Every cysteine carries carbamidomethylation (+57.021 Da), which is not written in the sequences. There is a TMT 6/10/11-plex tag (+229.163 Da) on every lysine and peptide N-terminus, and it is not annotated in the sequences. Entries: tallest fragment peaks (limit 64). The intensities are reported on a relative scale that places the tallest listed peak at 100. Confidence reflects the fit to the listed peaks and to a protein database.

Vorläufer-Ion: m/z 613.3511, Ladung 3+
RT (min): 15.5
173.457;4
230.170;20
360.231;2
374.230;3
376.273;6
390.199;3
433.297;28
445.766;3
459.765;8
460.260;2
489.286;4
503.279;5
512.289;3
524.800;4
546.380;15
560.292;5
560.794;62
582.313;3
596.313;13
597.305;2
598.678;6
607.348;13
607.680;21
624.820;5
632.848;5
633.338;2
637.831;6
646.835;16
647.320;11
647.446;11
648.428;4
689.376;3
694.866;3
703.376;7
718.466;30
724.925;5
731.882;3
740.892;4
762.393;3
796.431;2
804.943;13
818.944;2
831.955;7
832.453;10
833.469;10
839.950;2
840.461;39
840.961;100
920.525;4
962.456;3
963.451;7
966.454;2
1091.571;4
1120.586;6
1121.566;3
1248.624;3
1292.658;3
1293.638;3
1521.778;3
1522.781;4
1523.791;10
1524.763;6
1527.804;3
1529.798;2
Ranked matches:
1) CKGNSDATLGK 99%
Precursor mass error: -1.2 ppm
Share of listed intensity explained: 47%
Backbone bonds with an ion: 9 of 10
Protein's organism: Arabidopsis thaliana
Order not fixed by the main ion series: G3-N4
Ion assignments: 230.170 is tag ion, 374.230 is b2^2+, 376.273 is y1, 390.199 is b1, 433.297 is y2, 459.765 is b4^2+, 503.279 is b5^2+, 546.380 is y3, 560.794 is b6^2+, 596.313 is b7^2+, 607.348 is p-H2O^3+, 607.680 is p-NH3^3+, 637.831 is b8-H2O^2+, 646.835 is b8^2+, 694.866 is b9-NH3^2+, 703.376 is b9^2+, 718.466 is y5, 724.925 is y10^2+, 731.882 is b10^2+, 920.525 is y7, 1091.571 is y9, 1120.586 is b6, 1292.658 is b8

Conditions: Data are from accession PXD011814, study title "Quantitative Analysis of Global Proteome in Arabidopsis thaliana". The sample was taken from Arabidopsis thaliana. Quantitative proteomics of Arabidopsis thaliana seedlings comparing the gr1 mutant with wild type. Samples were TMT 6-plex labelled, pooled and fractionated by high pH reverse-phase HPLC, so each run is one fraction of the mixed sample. Liquid nitrogen grinding, urea lysis, TCA precipitation, trypsin digestion, TMT 6-plex labelling, high pH RP-HPLC into 18 fractions, nanoLC-MS/MS on Q Exactive with EASY-nLC 1000. The digestion used trypsin. The fragmentation method was HCD, and the measurements were made on Q Exactive.